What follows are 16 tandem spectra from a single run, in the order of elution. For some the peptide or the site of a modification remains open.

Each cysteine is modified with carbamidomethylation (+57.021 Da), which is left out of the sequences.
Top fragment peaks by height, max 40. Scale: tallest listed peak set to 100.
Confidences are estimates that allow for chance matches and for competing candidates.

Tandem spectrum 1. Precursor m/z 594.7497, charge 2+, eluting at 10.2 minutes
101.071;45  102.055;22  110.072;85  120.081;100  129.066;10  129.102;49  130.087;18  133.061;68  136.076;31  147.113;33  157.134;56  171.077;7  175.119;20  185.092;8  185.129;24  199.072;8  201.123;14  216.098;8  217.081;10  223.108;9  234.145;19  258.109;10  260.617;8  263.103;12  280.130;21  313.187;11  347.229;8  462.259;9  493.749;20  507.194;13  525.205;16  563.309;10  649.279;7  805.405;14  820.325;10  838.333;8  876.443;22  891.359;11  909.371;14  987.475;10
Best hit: ENGHSPSEAFN (0.85)
Share of listed intensity explained: 46%
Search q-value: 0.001
Source protein: Ketol-acid reductoisomerase, mitochondrial (ILV5, P06168)
Organism: Saccharomyces cerevisiae
Observed mass: 1187.485 Da
Peak labels: 102.055 [a_1], 110.072 [immonium H], 120.081 [immonium F], 133.061 [y_1], 185.092 [int(SP)], 199.072 [int(SE-H2O)], 216.098 [a_2], 217.081 [int(SE)], 280.130 [y_2], 507.194 [b_5-H2O], 525.205 [b_5], 820.325 [b_8-H2O], 838.333 [b_8], 891.359 [b_9-H2O], 909.371 [b_9]

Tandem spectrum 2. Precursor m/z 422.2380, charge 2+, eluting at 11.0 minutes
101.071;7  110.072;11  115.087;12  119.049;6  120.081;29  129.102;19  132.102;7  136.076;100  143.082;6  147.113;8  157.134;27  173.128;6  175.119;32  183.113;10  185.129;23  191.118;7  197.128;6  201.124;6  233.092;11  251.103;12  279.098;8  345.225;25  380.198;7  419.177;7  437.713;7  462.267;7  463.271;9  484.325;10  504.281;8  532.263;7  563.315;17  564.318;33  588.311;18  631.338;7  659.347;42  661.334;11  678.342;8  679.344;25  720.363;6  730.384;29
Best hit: IAAGADGLR (0.99)
Share of listed intensity explained: 31%
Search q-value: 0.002
Observed mass: 842.461 Da
Peak labels: 157.134 [a_2], 175.119 [y_1], 185.129 [b_2], 345.225 [y_3], 588.311 [y_6], 659.347 [y_7], 730.384 [y_8]

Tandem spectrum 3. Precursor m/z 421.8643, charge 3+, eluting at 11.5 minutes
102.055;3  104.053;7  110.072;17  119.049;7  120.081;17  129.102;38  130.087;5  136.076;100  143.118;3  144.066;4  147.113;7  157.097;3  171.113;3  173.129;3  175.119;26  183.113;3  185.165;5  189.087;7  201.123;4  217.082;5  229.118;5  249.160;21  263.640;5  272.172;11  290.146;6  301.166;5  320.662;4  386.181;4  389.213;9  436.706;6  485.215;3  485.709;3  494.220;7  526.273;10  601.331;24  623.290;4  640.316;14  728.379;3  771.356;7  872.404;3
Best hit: YLDTMNHVDR (0.99)
Share of listed intensity explained: 66%
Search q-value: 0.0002
Source protein: Eukaryotic peptide chain release factor GTP-binding subunit (SUP35, P05453)
Organism: Saccharomyces cerevisiae
Observed mass: 1262.571 Da
Peak labels: 104.053 [immonium M], 110.072 [immonium H], 136.076 [immonium Y], 175.119 [y_1], 189.087 [int(DT-CO)], 201.123 [int(LD-CO)], 217.082 [int(DT)], 229.118 [int(LD)], 249.160 [a_2], 263.640 [y_4²⁺], 290.146 [y_2], 320.662 [y_5²⁺], 386.181 [y_6²⁺], 389.213 [y_3], 436.706 [y_7²⁺], 485.215 [y_8-H2O²⁺], 485.709 [y_8-NH3²⁺], 494.220 [y_8²⁺], 526.273 [y_4], 623.290 [y_5-NH3], 640.316 [y_5], 771.356 [y_6], 872.404 [y_7]

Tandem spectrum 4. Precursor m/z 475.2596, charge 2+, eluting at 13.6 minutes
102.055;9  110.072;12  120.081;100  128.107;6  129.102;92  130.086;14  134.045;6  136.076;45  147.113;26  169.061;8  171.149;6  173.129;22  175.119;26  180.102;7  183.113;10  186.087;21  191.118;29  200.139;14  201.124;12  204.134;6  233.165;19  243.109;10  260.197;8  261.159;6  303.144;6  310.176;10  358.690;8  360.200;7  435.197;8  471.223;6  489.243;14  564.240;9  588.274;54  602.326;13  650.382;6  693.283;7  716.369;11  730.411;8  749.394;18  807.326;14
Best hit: VTFIEQGR (0.99)
Share of listed intensity explained: 32%
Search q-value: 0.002
Source protein: Protein transport protein SEC24 (SEC24, P40482)
Organism: Saccharomyces cerevisiae
Observed mass: 948.505 Da
Peak labels: 102.055 [immonium E], 120.081 [immonium F], 173.129 [a_2], 175.119 [y_1], 183.113 [b_2-H2O], 201.124 [b_2], 360.200 [y_3], 489.243 [y_4], 602.326 [y_5], 749.394 [y_6]

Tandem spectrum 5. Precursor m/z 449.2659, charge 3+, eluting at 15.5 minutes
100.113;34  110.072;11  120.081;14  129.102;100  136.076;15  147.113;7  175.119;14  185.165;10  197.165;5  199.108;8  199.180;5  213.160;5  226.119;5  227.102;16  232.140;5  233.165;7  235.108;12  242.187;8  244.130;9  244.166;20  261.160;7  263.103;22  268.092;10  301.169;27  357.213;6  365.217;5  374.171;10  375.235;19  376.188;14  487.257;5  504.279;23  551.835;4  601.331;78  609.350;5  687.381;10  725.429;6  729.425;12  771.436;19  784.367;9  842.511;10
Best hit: KDFLLKPELSR (0.99)
Share of listed intensity explained: 53%
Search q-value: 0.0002
Source protein: ATP-dependent RNA helicase SUB2 (SUB2, Q07478)
Organism: Saccharomyces cerevisiae
Observed mass: 1344.776 Da
Peak labels: 120.081 [immonium F], 175.119 [y_1], 226.119 [b_2-H2O], 227.102 [b_2-NH3], 233.165 [int(FL-CO)], 235.108 [int(DF-CO)], 242.187 [int(LK)], 244.130 [b_2], 261.160 [int(FL)], 263.103 [int(DF)], 301.169 [y_5²⁺], 365.217 [y_6²⁺], 374.171 [b_3-NH3], 375.235 [y_3], 376.188 [int(DFL)], 487.257 [b_4-NH3], 504.279 [b_4], 551.835 [y_9²⁺], 601.331 [y_5], 609.350 [y_10²⁺], 729.425 [y_6], 842.511 [b_7]

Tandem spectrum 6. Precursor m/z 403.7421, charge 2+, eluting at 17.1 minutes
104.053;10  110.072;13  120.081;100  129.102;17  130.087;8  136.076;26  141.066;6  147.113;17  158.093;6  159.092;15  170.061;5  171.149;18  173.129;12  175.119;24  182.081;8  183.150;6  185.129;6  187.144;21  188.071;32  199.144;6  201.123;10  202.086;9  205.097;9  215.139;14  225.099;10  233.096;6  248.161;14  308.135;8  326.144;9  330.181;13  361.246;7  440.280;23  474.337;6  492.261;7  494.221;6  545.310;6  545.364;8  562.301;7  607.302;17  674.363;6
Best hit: GGFAIITK (0.90)
Share of listed intensity explained: 31%
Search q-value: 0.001
Source protein: Aconitate hydratase, mitochondrial (ACO1, P19414)
Organism: Saccharomyces cerevisiae
Observed mass: 805.470 Da
Peak labels: 120.081 [immonium F], 129.102 [y_1-H2O], 130.087 [y_1-NH3], 147.113 [y_1], 248.161 [y_2], 361.246 [y_3], 545.364 [y_5]

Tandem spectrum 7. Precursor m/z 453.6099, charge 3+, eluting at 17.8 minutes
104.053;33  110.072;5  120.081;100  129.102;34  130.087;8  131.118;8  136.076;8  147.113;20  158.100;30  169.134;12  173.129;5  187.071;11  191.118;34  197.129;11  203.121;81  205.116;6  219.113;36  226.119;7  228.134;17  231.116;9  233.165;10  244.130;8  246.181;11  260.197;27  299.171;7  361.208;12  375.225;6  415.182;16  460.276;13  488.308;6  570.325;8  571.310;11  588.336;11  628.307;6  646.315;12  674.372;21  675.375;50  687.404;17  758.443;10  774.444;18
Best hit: LQPVIVNTPHLK (0.40); else AQRGSTIVGKTLK (0.10)
Observed mass: 1357.808 Da
Peak labels (best match): 110.072 [immonium H], 129.102 [y_1-H2O], 130.087 [y_1-NH3], 147.113 [y_1], 260.197 [y_2]

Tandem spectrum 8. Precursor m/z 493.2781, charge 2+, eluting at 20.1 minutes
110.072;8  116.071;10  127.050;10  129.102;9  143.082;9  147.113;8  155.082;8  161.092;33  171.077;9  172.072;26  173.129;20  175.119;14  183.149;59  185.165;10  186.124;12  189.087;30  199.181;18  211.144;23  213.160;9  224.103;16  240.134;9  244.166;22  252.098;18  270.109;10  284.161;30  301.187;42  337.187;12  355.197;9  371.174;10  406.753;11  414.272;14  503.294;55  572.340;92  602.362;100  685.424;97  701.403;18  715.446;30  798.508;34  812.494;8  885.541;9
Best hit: GNLPICIAK (0.55)
Observed mass: 984.542 Da
Peak labels: 129.102 [y_1-H2O], 147.113 [y_1], 172.072 [b_2], 701.403 [y_6]

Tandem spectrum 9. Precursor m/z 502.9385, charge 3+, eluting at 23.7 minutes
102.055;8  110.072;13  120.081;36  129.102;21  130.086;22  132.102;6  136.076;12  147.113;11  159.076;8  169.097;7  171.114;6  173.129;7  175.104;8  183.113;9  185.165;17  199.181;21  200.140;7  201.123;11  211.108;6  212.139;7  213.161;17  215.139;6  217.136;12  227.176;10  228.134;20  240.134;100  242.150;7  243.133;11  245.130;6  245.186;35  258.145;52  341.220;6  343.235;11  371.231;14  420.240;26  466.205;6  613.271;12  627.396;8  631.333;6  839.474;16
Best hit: TTPTLFEN[Deamidated]DVIKK (0.25); else KTIFSNIQDIAEK (0.05)
Observed mass: 1505.794 Da
Peak labels (best match): 102.055 [immonium E], 120.081 [immonium F], 129.102 [y_1-H2O], 130.086 [y_1-NH3], 147.113 [y_1], 175.104 [a_2]

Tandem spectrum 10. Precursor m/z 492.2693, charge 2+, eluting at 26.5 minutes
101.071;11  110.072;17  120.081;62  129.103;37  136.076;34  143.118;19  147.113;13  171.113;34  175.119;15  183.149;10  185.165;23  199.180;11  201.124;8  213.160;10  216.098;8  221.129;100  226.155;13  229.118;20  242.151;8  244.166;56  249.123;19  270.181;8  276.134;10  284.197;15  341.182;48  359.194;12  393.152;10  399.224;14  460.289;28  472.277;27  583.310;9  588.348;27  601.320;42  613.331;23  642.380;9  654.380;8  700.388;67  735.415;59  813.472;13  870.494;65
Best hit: TFFQAITR (0.98)
Share of listed intensity explained: 31%
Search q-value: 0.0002
Source protein: Obg-like ATPase 1 (OLA1, P38219)
Organism: Saccharomyces cerevisiae
Observed mass: 982.524 Da
Peak labels: 101.071 [immonium Q], 120.081 [immonium F], 175.119 [y_1], 221.129 [a_2], 249.123 [b_2], 460.289 [y_4], 588.348 [y_5], 735.415 [y_6]

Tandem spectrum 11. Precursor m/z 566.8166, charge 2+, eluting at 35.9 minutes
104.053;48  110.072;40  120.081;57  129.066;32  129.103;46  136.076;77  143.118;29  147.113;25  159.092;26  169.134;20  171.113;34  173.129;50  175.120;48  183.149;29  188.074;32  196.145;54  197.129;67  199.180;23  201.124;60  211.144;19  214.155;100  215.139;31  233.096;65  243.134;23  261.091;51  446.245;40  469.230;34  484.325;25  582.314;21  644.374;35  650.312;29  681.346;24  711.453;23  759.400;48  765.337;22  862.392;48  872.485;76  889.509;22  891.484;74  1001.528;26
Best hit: QIPLEELYK (0.55)
Observed mass: 1131.619 Da
Peak labels: 129.103 [y_1-H2O], 136.076 [immonium Y], 147.113 [y_1], 214.155 [a_2], 446.245 [y_7²⁺], 469.230 [int(PLEE)], 582.314 [int(PLEEL)], 681.346 [y_5], 891.484 [y_7]

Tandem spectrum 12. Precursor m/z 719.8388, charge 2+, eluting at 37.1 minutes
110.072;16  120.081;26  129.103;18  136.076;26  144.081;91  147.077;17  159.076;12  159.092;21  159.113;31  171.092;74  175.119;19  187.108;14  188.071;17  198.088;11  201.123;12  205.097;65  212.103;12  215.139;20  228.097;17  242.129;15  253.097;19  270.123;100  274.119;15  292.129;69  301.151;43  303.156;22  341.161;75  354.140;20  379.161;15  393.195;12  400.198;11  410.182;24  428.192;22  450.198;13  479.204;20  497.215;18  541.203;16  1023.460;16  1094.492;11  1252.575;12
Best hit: SVGTACEIIDSMR (0.70)
Observed mass: 1437.663 Da
Peak labels: 159.113 [a_2], 175.119 [y_1], 187.108 [b_2], 393.195 [y_3], 1023.460 [y_8], 1094.492 [y_9], 1252.575 [y_11]

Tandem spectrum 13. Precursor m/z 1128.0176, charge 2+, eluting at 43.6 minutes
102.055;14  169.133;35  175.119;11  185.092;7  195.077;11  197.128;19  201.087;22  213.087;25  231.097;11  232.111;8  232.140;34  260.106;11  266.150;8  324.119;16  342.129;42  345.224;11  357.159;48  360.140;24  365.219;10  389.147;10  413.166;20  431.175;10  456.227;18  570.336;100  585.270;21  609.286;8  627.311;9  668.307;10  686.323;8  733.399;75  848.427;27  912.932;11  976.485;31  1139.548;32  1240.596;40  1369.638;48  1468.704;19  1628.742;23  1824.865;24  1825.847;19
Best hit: ETEAPVCVETYQDYPQLGR (0.99)
Share of listed intensity explained: 89%
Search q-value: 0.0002
Source protein: Eukaryotic peptide chain release factor GTP-binding subunit (SUP35, P05453)
Organism: Saccharomyces cerevisiae
Observed mass: 2254.021 Da
Peak labels: 102.055 [a_1], 169.133 [int(PV-CO)], 175.119 [y_1], 197.128 [int(PV)], 201.087 [int(EA)], 213.087 [b_2-H2O], 231.097 [b_2], 232.111 [int(VC-CO)], 232.140 [y_2], 260.106 [int(VC)], 342.129 [b_3-H2O], 345.224 [y_3], 357.159 [int(PVC)], 360.140 [b_3], 389.147 [int(CVE)], 413.166 [b_4-H2O], 431.175 [b_4], 456.227 [int(PVCV)], 570.336 [y_5], 585.270 [int(PVCVE)], 609.286 [b_6-H2O], 733.399 [y_6], 848.427 [y_7], 912.932 [y_15²⁺], 976.485 [y_8], 1139.548 [y_9], 1240.596 [y_10], 1369.638 [y_11], 1468.704 [y_12], 1628.742 [y_13], 1824.865 [y_15]

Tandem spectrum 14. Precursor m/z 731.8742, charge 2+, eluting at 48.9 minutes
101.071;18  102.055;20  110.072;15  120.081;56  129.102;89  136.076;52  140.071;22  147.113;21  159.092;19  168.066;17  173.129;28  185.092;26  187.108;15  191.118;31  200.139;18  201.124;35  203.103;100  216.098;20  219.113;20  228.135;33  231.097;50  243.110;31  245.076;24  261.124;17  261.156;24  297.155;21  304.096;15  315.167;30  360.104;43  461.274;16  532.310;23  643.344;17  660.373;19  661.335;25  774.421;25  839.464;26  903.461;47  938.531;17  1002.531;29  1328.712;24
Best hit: AFNQVEIRPEM[Oxidation]L (0.75)
Observed mass: 1461.734 Da
Peak labels: 101.071 [immonium Q], 102.055 [immonium E], 120.081 [immonium F], 191.118 [a_2], 219.113 [b_2], 661.335 [y_5], 774.421 [y_6], 839.464 [y_7-CH4SO], 903.461 [y_7], 938.531 [y_8-CH4SO], 1002.531 [y_8]

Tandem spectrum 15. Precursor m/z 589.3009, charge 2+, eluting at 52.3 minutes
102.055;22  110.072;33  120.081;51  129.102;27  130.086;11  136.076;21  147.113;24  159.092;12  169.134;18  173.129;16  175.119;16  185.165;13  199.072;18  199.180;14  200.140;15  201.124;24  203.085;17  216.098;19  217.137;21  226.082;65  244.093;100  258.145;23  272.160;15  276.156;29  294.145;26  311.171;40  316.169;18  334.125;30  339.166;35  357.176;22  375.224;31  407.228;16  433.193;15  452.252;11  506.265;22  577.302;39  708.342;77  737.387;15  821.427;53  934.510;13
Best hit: ENIIMAMVEK (0.99)
Share of listed intensity explained: 65%
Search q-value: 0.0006
Source protein: Adenylosuccinate lyase (ADE13, Q05911)
Organism: Saccharomyces cerevisiae
Observed mass: 1176.587 Da
Peak labels: 102.055 [a_1], 129.102 [y_1-H2O], 130.086 [y_1-NH3], 147.113 [y_1], 203.085 [int(MA)], 216.098 [a_2], 226.082 [b_2-H2O], 244.093 [b_2], 258.145 [y_2-H2O], 276.156 [y_2], 316.169 [int(IMA)], 334.125 [int(MAM)], 339.166 [b_3-H2O], 357.176 [b_3], 375.224 [y_3], 433.193 [int(MAMV)], 452.252 [b_4-H2O], 506.265 [y_4], 577.302 [y_5], 708.342 [y_6], 821.427 [y_7], 934.510 [y_8]

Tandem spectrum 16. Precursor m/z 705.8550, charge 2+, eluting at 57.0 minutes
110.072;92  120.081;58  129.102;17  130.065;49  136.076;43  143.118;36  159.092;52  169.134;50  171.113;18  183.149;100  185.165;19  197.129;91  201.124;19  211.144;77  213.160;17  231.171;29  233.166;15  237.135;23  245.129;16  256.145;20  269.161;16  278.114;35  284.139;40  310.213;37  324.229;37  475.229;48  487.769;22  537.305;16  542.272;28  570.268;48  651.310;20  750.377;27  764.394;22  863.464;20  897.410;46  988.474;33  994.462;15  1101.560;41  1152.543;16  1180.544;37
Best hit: GIDFHPTEPWVL (0.80)
Observed mass: 1409.695 Da
Peak labels: 110.072 [immonium H], 120.081 [immonium F], 143.118 [a_2], 159.092 [immonium W], 171.113 [b_2], 213.160 [y_2-H2O], 231.171 [y_2], 542.272 [a_5], 570.268 [b_5], 897.410 [b_8], 994.462 [b_9], 1152.543 [a_10], 1180.544 [b_10]

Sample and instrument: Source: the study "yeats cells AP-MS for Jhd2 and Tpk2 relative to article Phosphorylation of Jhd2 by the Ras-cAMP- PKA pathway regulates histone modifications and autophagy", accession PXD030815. Sample origin: Saccharomyces cerevisiae. Recorded for this sample: material: affinity-purified protein complexes from cell lysate; medium: YPD rich medium; time: grown to OD600 1.0; extract: anti-FLAG or IgG bead affinity purification, on-bead trypsin digest. Proteins were subjected to digestion with trypsin. Fragment spectra were generated by HCD and measured on Q Exactive HF.